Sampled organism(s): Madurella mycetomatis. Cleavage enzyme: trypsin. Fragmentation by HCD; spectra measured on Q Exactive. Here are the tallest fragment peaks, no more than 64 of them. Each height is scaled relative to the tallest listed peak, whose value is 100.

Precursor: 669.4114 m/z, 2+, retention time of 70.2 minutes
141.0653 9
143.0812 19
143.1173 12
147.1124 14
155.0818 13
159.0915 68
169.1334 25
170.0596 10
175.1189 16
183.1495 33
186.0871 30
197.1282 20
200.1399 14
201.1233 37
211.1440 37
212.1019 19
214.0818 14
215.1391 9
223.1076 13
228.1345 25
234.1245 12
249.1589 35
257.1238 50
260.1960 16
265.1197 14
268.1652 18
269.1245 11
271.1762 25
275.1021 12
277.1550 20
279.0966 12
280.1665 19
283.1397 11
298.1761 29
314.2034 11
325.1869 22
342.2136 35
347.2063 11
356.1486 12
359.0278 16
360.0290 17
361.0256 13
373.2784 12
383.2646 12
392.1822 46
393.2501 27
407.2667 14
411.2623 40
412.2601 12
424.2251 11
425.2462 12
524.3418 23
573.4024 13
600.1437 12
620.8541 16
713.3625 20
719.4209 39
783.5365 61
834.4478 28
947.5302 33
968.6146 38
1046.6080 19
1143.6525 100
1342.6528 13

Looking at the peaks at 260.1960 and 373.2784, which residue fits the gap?
It works out to 113.0824, which fits leucine or isoleucine (L/I) (residue mass 113.0841).

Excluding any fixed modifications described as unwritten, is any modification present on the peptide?
None.

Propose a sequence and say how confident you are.
AAGGIGQPLSLLLK
Posterior probability: 0.99

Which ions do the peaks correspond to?
y7	783.5365
b4	257.1238
internal PLSL	411.2623
y9	968.6146
b11-H2O	947.5302
internal AGG	186.0871
internal PLS	298.1761
b10-H2O	834.4478
internal GGI	228.1345
internal PLSLL	524.3418
internal PLS-H2O	280.1665
b2	143.0812
y2	260.1960
y1	147.1124
y5	573.4024
y3	373.2784
y7-H2O++	383.2646
internal GQP	283.1397

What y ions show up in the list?
y1, y2, y3, y5, y7 and y9.

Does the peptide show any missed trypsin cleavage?
It has none.